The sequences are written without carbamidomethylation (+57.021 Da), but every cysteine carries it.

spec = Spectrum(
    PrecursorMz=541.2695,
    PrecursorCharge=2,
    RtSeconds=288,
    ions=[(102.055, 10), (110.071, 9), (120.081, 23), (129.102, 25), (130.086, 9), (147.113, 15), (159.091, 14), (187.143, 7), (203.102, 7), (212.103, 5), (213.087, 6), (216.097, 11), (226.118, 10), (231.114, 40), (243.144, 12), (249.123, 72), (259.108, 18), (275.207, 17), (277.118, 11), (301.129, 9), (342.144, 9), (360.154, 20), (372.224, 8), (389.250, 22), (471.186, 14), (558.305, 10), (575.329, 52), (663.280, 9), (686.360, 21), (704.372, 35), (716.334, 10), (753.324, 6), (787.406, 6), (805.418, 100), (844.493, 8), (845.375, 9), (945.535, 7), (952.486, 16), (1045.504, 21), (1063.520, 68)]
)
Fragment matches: [(147.113, "y1 +K"), (275.207, "y2 +K"), (389.250, "y3 +N"), (575.329, "y4 +W"), (704.372, "y5 +E"), (805.418, "y6 +T"), (952.486, "y7 +F"), (277.118, "b2 +EF"), (129.102, "y1-H2O"), (130.086, "y1-NH3"), (372.224, "y3-NH3"), (558.305, "y4-NH3"), (686.360, "y5-H2O"), (787.406, "y6-H2O"), (259.108, "b2-H2O"), (360.154, "b3-H2O"), (102.055, "a1"), (249.123, "a2"), (243.144, "int NK"), (301.129, "int WN"), (120.081, "immonium F"), (159.091, "immonium W")]
Candidate: EFTEWNKK (99%)
Mods: none
Formula: C50H72N12O15
Theoretical neutral mass: 1080.5240 Da
Error: +0.4 ppm
Matched intensity: 67%
Cleavages seen: 7 of 7

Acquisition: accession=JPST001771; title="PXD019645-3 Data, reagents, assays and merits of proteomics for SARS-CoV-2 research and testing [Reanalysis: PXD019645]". Sample details: material: cells. The digest was prepared with trypsin. Measured on Orbitrap Fusion Lumos.